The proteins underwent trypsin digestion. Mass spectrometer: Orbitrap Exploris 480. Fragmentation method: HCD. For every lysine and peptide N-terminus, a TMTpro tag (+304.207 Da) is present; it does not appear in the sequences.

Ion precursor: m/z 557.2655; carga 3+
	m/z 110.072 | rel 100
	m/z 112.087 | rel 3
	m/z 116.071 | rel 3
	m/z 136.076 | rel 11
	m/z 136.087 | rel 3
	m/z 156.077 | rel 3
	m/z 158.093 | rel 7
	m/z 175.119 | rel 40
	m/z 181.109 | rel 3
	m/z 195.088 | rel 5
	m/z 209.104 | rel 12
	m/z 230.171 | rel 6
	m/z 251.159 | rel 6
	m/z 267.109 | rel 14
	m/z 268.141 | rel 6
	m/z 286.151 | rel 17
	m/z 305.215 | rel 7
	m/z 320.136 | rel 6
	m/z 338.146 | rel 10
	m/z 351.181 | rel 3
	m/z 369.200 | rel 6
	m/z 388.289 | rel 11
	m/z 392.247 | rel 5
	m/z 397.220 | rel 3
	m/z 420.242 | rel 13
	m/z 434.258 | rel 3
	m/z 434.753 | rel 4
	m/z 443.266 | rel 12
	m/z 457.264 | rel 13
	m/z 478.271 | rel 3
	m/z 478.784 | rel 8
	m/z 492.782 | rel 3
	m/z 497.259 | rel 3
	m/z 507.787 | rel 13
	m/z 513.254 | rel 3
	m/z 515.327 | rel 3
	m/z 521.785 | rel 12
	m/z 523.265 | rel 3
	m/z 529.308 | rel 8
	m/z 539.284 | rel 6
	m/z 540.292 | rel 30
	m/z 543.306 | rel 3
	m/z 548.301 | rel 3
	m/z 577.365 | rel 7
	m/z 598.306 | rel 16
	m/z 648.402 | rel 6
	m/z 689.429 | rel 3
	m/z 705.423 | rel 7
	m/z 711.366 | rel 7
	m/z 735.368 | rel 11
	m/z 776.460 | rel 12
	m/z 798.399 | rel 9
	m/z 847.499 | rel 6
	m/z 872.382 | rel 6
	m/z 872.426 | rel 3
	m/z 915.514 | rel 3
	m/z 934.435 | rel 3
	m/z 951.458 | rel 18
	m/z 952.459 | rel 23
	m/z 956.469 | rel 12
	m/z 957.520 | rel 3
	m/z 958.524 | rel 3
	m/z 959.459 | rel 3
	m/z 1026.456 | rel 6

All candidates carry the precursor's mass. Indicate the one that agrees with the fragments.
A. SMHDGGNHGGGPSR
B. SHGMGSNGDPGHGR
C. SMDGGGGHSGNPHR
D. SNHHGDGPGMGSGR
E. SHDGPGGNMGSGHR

Choice E (SHDGPGGNMGSGHR). Count the b and y ions that match: 2 for A, 5 for B, 3 for C, 3 for D and 8 for E.

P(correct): 99%
Fragment assignments: 110.072 is Imm-H, 175.119 is y1, 529.308 is b2, 158.093 is y1-NH3, 305.215 is intact tag, 1026.456 is y11, 369.200 is y3, 872.382 is y9, 392.247 is b1, 112.087 is Imm-R-NH3, 351.181 is b4++, 513.254 is y5